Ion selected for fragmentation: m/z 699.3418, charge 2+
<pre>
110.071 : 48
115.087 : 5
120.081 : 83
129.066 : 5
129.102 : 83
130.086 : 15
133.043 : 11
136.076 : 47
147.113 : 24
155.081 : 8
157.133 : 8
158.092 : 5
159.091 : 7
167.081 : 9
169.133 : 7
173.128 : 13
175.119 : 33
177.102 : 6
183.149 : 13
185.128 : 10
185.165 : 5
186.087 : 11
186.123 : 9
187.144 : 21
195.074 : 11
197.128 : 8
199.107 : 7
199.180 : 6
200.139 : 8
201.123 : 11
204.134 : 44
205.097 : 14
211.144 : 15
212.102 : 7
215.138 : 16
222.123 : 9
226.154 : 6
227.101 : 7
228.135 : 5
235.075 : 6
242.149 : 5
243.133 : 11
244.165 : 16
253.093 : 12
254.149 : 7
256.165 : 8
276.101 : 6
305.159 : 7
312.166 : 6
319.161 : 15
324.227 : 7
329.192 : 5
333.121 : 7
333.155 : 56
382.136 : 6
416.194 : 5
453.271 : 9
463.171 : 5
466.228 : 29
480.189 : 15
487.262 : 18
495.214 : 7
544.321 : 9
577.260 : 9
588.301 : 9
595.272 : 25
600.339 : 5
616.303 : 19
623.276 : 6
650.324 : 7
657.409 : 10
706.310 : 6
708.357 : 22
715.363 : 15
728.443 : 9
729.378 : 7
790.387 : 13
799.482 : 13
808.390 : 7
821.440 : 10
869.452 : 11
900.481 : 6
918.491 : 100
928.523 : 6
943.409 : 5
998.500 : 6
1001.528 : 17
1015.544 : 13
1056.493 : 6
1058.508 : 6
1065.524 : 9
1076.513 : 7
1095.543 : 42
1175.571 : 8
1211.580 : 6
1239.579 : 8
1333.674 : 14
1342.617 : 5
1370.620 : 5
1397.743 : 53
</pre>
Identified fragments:
| m/z | ion |
|---|---|
| 147.113 | y1 +K |
| 204.134 | y2 +G |
| 319.161 | y3 +D |
| 466.228 | y4 +F |
| 595.272 | y5 +E |
| 708.357 | y6 +L |
| 821.440 | y7 +L |
| 918.491 | y8 +P |
| 1065.524 | y9 +M[Oxidation] |
| 205.097 | b2 +FG |
| 333.155 | b3 +Q |
| 480.189 | b4 +M[Oxidation] |
| 129.102 | y1-H2O |
| 130.086 | y1-NH3 |
| 186.123 | y2-H2O |
| 577.260 | y5-H2O |
| 900.481 | y8-H2O |
| 1001.528 | y9-CH4SO |
| 1175.571 | y10-H2O |
| 416.194 | b4-CH4SO |
| 177.102 | a2 |
| 305.159 | a3 |
| 324.227 | int(PLL) |
| 333.121 | int(GQM[Oxidation]) |
| 453.271 | int(PLLE) |
| 600.339 | int(PLLEF) |
| 715.363 | int(PLLEFD) |
| 120.081 | immonium F |
Peptide: FGQM[Oxidation]PLLEFDGK
Assignment confidence: 0.99
Molecular formula: C64H96N14O19S
Monoisotopic mass: 1396.6697 Da
Precursor error: -0.5 ppm
Bonds covered: 10 of 11
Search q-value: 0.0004
Neutral mass: 1396.669 Da
Peptide ends: one end was not made by the enzyme

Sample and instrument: The study's record names Spodoptera frugiperda and Trichoplusia ni. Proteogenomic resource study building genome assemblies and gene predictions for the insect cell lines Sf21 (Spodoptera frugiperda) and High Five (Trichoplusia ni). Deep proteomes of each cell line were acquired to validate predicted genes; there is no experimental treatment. The sample: strain: Sf21; material: cells; extract: tryptic peptides, high pH reversed-phase prefractionated; method: MaxQuant Andromeda peak list, HCD FTMS. Proteolysis: trypsin. Fragment m/z values are singly charged equivalents where a charge could be assigned, and as recorded otherwise.